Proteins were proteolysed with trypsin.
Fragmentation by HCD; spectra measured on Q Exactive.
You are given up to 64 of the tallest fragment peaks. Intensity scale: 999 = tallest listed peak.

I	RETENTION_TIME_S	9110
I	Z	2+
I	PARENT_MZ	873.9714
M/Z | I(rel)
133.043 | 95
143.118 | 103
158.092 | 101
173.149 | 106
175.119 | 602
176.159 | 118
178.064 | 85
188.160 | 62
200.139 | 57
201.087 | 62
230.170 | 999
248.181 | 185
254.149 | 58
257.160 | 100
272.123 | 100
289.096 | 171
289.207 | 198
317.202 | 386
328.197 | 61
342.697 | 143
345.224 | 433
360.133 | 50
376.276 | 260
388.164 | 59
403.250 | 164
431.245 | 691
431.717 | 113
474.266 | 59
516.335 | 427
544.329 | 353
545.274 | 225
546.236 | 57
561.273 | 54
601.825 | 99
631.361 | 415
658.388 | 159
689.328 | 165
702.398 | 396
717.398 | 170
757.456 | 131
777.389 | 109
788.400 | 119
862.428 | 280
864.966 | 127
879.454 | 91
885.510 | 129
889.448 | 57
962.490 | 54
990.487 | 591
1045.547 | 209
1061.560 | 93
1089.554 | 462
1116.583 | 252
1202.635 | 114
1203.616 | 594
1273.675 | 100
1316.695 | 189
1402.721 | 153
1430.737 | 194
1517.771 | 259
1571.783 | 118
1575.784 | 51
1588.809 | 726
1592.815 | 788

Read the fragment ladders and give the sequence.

Precursor at m/z 873.9714 and 2+, hence neutral mass 1745.928 Da.

y ions: C-terminus first, starting mass water plus a proton (19.018):
y1 175.119: +156.101 = R
y3 345.224: +170.105 = a mass that would fit A + V, or G + L/I
y4 474.266: +129.042 = E
y6 658.388: +184.122 = a mass that would fit A + L/I
y7 757.456: +99.068 = V
y8 885.510: +128.054 = Q
y9 1045.547: +160.037 = C(+57.02)
y10 1116.583: +71.036 = A
y11 1203.616: +87.033 = S
y12 1316.695: +113.079 = L/I
y13 1430.737: +114.042 = N
Subtracting the last y ion from MH+: 316.20 = S with the terminal +229.16

b ions read from the N-terminal end; the starting point is a proton (1.007):
b1 317.202: +316.195 = S with the terminal +229.16
b2 431.245: +114.043 = N
b3 544.329: +113.084 = L/I
b4 631.361: +87.032 = S
b5 702.398: +71.037 = A
b6 862.428: +160.030 = C(+57.02)
b7 990.487: +128.059 = Q
b8 1089.554: +99.067 = V
b9 1202.635: +113.081 = L/I
b10 1273.675: +71.040 = A
b11 1402.721: +129.046 = E
The last b ion falls 326.20 short of MH+ minus water, which corresponds to a gap, not read here

Sequence with mass gaps: (tmt)-SNLSAC(cam)QVLAE[170.105 Da]R. Mass does not tell L from I, so L stands for either.

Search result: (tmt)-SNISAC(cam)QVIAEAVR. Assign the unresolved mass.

170.105: AV, 170.106 by calculation
The peptide's calculated mass is 1745.930 Da.

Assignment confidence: secure
Fragment annotation:
mz,ion
175.119,y1
345.224,y3
474.266,y4
658.388,y6
757.456,y7
885.510,y8
1045.547,y9
1116.583,y10
1203.616,y11
1316.695,y12
1430.737,y13
317.202,b1
431.245,b2
544.329,b3
631.361,b4
702.398,b5
862.428,b6
990.487,b7
1089.554,b8
1202.635,b9
1273.675,b10
1402.721,b11
158.092,y1-17
257.160,y2-17
328.197,y3-17
289.207,a1
403.250,a2
516.335,a3
962.490,a7
1061.560,a8
864.966,prec-18^2+
201.087,int(AE)
272.123,int(AEA)
289.096,int(C(cam)Q)
360.133,int(AC(cam)Q)
388.164,int(C(cam)QV)
133.043,imm. C(cam)
230.170,tag ion